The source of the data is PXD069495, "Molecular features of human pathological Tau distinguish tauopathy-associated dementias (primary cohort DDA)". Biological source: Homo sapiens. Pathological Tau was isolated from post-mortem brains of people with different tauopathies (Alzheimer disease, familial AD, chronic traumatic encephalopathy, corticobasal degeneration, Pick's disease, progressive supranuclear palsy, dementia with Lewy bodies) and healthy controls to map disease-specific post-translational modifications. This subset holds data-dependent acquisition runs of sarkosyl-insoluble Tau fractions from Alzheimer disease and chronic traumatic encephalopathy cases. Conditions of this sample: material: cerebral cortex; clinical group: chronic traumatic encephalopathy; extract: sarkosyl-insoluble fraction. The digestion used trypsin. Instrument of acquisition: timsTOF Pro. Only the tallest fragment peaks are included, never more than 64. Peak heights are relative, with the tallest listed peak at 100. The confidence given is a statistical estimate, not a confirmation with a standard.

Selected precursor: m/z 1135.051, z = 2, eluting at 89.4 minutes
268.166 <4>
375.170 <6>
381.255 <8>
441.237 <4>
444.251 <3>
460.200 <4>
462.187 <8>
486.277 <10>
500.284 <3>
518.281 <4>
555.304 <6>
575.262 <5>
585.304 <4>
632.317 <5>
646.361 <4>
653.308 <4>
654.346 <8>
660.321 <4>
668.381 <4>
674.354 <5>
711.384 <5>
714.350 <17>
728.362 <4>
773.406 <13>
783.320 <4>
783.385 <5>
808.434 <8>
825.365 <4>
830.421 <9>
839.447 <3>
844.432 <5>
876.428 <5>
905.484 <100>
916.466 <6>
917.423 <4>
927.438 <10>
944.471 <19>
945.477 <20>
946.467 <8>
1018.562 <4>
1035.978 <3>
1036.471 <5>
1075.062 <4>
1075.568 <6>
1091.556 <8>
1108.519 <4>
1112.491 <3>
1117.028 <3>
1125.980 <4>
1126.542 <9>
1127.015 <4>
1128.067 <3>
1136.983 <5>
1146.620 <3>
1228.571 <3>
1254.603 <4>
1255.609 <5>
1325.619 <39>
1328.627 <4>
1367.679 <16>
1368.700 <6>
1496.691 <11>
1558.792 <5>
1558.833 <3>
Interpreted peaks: y4 = 653.308, y9 = 1228.571, y10 = 1325.619, y12 = 1496.691, y16++ = 1035.978, b4 = 486.277, b5 = 660.321, b6 = 773.406, b7 = 830.421, b8 = 944.471, b8-NH3 = 927.438, precursor-NH3++ = 1126.542, int(C(pam)IC(pam)) = 462.187, b8 iso1 = 945.477, y16++ iso1 = 1036.471
Best match: VVC(pam)IC(pam)LGNPPETFTWEYR, probability 90%
Formula: C103H153N25O29S2
Theoretical neutral mass: 2268.0707 Da
Share of listed intensity explained: 33%
Bond coverage: 8 of 17
Source protein: Bleomycin hydrolase (BLMH, Q13867)
Location: 219-236
Species: Homo sapiens
Observed mass: 2268.087 Da
Order not shown by the fragments: C3-I4, P10-T14, W15-R18